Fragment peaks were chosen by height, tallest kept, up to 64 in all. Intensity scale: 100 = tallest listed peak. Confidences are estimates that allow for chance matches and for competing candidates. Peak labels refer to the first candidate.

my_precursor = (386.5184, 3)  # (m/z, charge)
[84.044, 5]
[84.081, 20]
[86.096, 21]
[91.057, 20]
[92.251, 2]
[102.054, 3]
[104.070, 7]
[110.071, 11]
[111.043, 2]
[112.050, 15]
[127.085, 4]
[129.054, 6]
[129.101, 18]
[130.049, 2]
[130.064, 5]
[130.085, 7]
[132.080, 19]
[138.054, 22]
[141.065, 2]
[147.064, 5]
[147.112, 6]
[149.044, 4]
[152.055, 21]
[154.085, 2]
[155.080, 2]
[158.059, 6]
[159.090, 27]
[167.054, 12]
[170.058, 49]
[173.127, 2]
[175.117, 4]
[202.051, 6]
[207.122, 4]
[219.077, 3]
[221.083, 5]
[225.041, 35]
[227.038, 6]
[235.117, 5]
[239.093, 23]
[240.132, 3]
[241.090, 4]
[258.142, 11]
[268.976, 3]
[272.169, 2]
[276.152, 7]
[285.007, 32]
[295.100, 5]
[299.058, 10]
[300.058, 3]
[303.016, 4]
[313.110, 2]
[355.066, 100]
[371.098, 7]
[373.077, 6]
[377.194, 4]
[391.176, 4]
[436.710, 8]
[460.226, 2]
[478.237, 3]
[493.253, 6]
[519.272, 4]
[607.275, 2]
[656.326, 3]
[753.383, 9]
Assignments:
147.112  y1 +K
276.152  y2 +E
391.176  y3 +D
519.272  y4 +K
656.326  y5 +H
753.383  y6 +P
377.194  y6^2
129.101  y1-H2O
130.085  y1-NH3
258.142  y2-H2O
130.064  y2-NH3^2
84.044  E-H2O immonium
84.081  K-NH3 immonium
102.054  E immonium
110.071  H immonium
159.090  W immonium
Proposed sequence: WAM[Oxidation]PHKDEK, probability 90%
Mods: oxidation on M3
Calculated mass: 1156.5335 Da
Precursor error: -0.1 ppm
Residues whose order the peaks leave open: W1-M3

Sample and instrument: Cleavage enzyme: trypsin. Fragmentation used: HCD.